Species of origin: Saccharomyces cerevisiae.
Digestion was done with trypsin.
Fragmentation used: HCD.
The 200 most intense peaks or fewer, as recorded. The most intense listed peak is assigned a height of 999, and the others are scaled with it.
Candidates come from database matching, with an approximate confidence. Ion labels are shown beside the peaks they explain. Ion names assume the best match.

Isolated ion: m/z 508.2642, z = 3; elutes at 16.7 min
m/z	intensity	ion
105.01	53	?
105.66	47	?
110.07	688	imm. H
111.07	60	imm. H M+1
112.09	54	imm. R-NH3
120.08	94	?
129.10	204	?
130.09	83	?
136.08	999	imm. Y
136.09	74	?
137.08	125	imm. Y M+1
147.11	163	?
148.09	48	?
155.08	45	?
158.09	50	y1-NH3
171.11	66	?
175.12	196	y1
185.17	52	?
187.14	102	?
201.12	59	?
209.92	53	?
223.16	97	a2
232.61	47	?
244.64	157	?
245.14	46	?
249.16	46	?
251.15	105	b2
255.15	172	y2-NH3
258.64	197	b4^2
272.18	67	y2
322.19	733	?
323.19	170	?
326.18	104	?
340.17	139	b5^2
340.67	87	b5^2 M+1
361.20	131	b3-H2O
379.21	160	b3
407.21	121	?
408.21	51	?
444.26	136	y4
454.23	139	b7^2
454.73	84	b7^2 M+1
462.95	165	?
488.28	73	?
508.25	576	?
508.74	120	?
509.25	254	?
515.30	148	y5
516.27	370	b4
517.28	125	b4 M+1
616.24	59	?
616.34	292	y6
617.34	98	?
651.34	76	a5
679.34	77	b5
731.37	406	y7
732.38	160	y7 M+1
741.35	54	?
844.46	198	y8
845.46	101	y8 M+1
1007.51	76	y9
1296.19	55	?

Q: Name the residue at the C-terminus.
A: The residue is arginine (R).

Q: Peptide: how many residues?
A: The peptide has 13 residues.

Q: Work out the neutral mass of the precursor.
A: 1521.771 Da, obtained as 3 × (m/z − 1.00728).

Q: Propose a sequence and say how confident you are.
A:
  HLQHYLDTATAPR (99%)

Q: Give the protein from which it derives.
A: Cytochrome b-c1 complex subunit 6, mitochondrial (QCR6, P00127), residues 129 to 141.